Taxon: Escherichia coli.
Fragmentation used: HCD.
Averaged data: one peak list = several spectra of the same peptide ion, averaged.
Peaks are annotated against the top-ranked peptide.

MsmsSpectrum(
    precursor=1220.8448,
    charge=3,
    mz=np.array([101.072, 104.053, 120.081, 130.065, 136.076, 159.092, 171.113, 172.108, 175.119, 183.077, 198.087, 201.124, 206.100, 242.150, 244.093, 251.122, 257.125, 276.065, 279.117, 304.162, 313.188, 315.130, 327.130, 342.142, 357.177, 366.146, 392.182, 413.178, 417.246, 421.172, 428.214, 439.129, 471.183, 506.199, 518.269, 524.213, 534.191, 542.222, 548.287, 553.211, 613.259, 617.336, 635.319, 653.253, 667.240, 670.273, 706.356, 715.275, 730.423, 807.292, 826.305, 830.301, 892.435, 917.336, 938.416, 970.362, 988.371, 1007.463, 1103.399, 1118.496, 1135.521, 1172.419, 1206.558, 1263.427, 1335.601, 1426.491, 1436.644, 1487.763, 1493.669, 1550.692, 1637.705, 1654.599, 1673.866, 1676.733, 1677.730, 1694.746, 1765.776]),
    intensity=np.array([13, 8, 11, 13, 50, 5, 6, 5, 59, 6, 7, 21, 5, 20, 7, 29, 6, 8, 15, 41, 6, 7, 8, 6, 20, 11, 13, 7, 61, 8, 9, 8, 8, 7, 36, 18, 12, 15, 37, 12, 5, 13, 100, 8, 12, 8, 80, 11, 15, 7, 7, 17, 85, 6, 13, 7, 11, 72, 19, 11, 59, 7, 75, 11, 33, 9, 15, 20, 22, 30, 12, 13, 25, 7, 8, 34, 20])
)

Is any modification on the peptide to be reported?
Yes - carbamidomethylation on C11.

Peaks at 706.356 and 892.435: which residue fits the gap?
Subtraction gives 186.079, which matches the residue mass of tryptophan (W) (186.079).

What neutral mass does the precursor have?
3659.513 Da, calculated as (m/z − 1.00728) × 3.

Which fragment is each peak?
| m/z | ion |
|---|---|
| 175.12 | y1 +R |
| 304.16 | y2 +E |
| 417.25 | y3 +L |
| 548.29 | y4 +M |
| 635.32 | y5 +S |
| 706.36 | y6 +A |
| 892.44 | y7 +W |
| 1007.46 | y8 +D |
| 1135.52 | y9 +Q |
| 1206.56 | y10 +A |
| 1335.60 | y11 +E |
| 1436.64 | y12 +T |
| 1493.67 | y13 +G |
| 1550.69 | y14 +G |
| 1694.75 | y16 +GS |
| 1765.78 | y17 +A |
| 279.12 | b2 +MF |
| 366.15 | b3 +S |
| 715.28 | b6 +GEY |
| 830.30 | b7 +D |
| 917.34 | b8 +S |
| 988.37 | b9 +A |
| 1103.40 | b10 +D |
| 1263.43 | b11 +C[+57.0215] |
| 1426.49 | b12 +Y |
| 1654.60 | b14 +LD |
| 1118.50 | y9-NH3 |
| 1676.73 | y16-H2O |
| 1677.73 | y16-NH3 |
| 938.42 | y18-H2O++ |
| 970.36 | b9-H2O |
| 251.12 | a2 |
| 242.15 | int. IQ |
| 244.09 | int. QD |
| 257.13 | int. QAG |
| 276.07 | int. DC[+57.0215] |
| 313.19 | int. IQA |
| 315.13 | int. AQD |
| 357.18 | int. DIQ |
| 392.18 | int. YLD |
| 421.17 | int. FSGE |
| 428.21 | int. DIQA |
| 439.13 | int. DC[+57.0215]Y |
| 101.07 | Q immonium |
| 104.05 | M immonium |
| 120.08 | F immonium |
| 136.08 | Y immonium |
| 159.09 | W immonium |

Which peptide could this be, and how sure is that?
MFSGEYDSADC[+57.0215]YLDIQAGSGGTEAQDWASMLER
Confidence: 99%

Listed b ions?
b2, b3, b6, b7, b8, b9, b10, b11, b12 and b14.

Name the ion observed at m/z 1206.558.
m/z 1206.558 is assigned as y10, that is, the last 10 residues (AQDWASMLER), charge 1+.

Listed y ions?
y1, y2, y3, y4, y5, y6, y7, y8, y9, y10, y11, y12, y13, y14, y16 and y17.